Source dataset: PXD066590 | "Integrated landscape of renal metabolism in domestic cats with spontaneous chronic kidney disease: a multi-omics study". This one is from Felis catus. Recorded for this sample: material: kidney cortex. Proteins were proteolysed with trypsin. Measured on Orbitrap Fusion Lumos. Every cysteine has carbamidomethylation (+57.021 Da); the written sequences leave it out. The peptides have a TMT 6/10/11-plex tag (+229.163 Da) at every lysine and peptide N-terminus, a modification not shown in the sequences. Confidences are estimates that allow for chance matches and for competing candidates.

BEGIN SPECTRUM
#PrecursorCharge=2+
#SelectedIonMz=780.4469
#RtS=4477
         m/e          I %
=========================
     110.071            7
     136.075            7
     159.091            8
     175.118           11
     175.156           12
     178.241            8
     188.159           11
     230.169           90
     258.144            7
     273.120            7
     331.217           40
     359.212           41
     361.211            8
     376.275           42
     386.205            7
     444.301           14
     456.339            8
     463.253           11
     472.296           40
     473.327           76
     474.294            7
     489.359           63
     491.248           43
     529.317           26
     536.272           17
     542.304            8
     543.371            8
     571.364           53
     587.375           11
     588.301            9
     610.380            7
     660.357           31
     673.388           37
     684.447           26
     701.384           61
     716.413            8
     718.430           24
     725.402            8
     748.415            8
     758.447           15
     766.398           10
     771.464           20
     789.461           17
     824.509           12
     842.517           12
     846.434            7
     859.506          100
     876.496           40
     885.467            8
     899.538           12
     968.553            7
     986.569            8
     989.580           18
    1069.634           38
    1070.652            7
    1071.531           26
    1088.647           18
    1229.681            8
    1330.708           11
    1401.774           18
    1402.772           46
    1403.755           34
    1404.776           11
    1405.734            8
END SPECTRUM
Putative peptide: TCPLPGTDLK
Estimated confidence: 0.99
Could also be: none found
Elemental formula: C63[13C]8H120N14[15N]2O20S
Theoretical neutral mass: 1558.8795 Da
Mass error: -0.1 ppm
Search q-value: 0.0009
Protein's organism: Felis catus
Residues whose order the peaks leave open: P5-D8
Peak identities: 859.506 (y6) | 230.169 (tag ion) | 489.359 (y2) | 701.384 (b4) | 491.248 (b2) | 376.275 (y1) | 331.217 (b1) | 1069.634 (y8) | 673.388 (a4) | 1071.531 (b8) | 463.253 (a2) | 588.301 (b3) | 1229.681 (y9)